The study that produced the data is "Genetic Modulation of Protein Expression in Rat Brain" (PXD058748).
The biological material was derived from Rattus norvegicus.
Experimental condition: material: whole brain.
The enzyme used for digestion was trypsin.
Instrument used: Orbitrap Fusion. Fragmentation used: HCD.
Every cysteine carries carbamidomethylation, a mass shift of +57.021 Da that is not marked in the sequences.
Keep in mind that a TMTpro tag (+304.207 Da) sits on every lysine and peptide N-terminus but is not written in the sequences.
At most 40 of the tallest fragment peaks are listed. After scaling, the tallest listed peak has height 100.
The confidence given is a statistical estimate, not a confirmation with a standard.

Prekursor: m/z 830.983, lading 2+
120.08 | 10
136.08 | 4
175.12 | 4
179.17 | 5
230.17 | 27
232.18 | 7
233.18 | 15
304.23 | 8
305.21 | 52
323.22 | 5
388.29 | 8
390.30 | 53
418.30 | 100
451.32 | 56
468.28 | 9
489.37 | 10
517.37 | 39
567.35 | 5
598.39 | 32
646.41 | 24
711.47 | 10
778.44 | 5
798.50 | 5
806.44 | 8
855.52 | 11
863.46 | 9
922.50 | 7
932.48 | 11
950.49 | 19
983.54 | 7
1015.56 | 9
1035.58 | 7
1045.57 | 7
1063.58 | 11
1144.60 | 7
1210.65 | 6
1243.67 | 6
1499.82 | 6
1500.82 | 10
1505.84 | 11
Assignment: LVECGSLFK
ID confidence: firm, 99%
Elemental formula: C63[13C]14H127N13[15N]4O20S; Bond coverage: 8 of 8; Protein match: Plexin-B2 (Plxnb2, A6K7K6); Position in protein: 109-117; Taxon: Rattus norvegicus; Observed mass: 1659.951 Da; Order not shown by the fragments: none
Annotated peaks: b1 (418.30) | y1 (451.32) | a1 (390.30) | tag ion (305.21) | b2 (517.37) | y2 (598.39) | b3 (646.41) | b6 (950.49) | b7 (1063.58) | b6-H2O (932.48) | y5 (855.52) | a2 (489.37) | F immonium (120.08) | y3 (711.47) | b5 (863.46) | y6 (1015.56) | b4 (806.44) | a7 (1035.58) | b7-H2O (1045.57) | a6 (922.50) | y7 (1144.60) | b8 (1210.65) | y8 (1243.67) | y4 (798.50) | a4 (778.44)